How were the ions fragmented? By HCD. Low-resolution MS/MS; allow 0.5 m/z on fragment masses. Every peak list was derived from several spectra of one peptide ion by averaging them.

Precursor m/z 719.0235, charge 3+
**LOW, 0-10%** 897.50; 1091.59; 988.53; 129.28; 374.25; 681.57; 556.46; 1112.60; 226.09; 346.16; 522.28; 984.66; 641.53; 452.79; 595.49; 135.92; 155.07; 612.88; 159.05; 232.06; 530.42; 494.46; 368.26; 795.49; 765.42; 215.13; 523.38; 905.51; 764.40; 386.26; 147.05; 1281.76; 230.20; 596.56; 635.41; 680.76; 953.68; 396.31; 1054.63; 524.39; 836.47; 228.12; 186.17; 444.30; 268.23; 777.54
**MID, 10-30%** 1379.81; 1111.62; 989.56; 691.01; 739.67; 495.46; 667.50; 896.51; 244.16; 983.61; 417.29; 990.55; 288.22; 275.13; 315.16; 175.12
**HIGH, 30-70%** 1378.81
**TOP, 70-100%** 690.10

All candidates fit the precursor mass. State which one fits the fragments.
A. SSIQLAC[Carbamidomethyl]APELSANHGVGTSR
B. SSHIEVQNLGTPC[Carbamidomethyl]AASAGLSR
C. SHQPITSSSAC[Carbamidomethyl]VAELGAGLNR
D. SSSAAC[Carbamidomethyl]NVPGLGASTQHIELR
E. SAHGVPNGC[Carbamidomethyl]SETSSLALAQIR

Candidate D.

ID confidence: confident, 99%
Fragment ions: 288.22 = y2+, 417.29 = y3+, 530.42 = y4+, 667.50 = y5+, 795.49 = y6+, 896.51 = y7+, 983.61 = y8+, 1054.63 = y9+, 1111.62 = y10+, 556.46 = y10++, 612.88 = y11++, 1281.76 = y12+, 641.53 = y12++, 1378.81 = y13+, 690.10 = y13++, 739.67 = y14++, 244.16 = b3-H2O+, 315.16 = b4-H2O+, 386.26 = b5-H2O+, 147.05 = a2+, 175.12 = y1+ or b2+, 984.66 = y8+ isotope, 1112.60 = y10+ isotope, 1379.81 = y13+ isotope